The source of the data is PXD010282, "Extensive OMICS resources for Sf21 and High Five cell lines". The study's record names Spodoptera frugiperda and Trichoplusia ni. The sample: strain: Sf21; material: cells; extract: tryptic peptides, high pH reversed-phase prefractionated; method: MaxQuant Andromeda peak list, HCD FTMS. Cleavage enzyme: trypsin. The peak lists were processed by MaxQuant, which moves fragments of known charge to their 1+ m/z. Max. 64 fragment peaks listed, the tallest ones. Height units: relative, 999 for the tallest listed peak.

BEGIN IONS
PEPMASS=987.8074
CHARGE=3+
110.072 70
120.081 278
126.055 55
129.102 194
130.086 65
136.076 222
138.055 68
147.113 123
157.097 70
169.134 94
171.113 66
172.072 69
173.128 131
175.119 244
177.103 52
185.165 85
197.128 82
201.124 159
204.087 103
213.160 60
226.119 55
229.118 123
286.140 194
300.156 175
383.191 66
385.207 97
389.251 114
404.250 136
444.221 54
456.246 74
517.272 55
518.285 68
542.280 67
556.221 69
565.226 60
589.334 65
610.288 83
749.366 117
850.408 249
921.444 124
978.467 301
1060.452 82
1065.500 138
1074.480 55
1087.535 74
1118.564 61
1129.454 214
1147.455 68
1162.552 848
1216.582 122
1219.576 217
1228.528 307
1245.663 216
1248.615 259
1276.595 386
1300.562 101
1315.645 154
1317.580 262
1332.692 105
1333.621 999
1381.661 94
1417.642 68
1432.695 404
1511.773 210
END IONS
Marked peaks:
175.119	y1 +R
389.251	y3 +TL
518.285	y4 +E
589.334	y5 +A
749.366	y6 +C[+57.0215]
850.408	y7 +T
921.444	y8 +A
978.467	y9 +G
1065.500	y10 +S
1162.552	y11 +P
1219.576	y12 +G
610.288	y12^2+
1276.595	y13 +G
1333.621	y14 +G
1432.695	y15 +V
229.118	b2 +DI
286.140	b3 +G
385.207	b4 +V
456.246	b5 +A
1060.452	b10
1147.455	b11 +S
1317.580	b13 +VA
1129.454	b11-H2O
1228.528	b12-H2O
1300.562	b13-NH3
201.124	a2
129.102	internal-GV-CO
157.097	internal-GV
171.113	internal-IG
172.072	internal-GGG
185.165	internal-VI-CO
213.160	internal-VI
Best candidate: DIGVANQC[+57.0215]DSSVAVIVGGGPSGATC[+57.0215]AETLR
Posterior probability: 99%
Mods: carbamidomethylation on C8 and carbamidomethylation on C25 | Elemental formula: C120H201N37O46S2 | Precursor mass error: +1.2 ppm | Bond coverage: 21 of 29 | Source protein: Apoptosis-inducing factor 3 (LOC118274687, A0A9R0DD54) | Residues: 178-207 | Stretches of unproven order: D1-I2, N6-S10, V12-A13, V14-I15, T28-L29